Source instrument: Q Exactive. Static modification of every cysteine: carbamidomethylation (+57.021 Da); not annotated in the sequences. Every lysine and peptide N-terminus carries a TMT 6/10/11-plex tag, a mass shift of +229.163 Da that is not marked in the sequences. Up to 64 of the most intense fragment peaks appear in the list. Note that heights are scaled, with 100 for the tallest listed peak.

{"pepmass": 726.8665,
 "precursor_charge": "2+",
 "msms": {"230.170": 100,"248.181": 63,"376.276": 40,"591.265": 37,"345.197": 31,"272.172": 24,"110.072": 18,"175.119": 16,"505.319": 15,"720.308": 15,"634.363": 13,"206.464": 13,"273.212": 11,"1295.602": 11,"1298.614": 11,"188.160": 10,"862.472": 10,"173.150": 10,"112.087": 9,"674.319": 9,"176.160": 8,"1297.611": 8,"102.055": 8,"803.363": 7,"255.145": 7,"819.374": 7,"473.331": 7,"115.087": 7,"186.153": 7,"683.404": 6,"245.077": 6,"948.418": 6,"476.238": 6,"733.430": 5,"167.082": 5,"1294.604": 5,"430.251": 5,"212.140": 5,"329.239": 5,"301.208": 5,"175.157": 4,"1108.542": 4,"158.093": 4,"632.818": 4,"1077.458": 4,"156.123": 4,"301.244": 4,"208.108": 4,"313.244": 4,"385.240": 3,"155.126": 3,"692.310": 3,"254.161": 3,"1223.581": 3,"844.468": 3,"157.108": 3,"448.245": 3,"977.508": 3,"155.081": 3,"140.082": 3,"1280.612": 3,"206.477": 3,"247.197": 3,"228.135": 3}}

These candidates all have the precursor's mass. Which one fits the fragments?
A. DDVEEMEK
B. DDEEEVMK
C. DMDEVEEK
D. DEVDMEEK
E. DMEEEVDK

Selected: C, DMDEVEEK.

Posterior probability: 99%
Interpreted peaks:
intact tag 230.170
y1 376.276
b3 591.265
b1 345.197
y2 505.319
b4 720.308
y3 634.363
y5 862.472
immonium E 102.055
b5 819.374
b6 948.418
b2 476.238
y4 733.430
y7 1108.542
b7 1077.458
a4 692.310
y5-18 844.468
a2 448.245
y6 977.508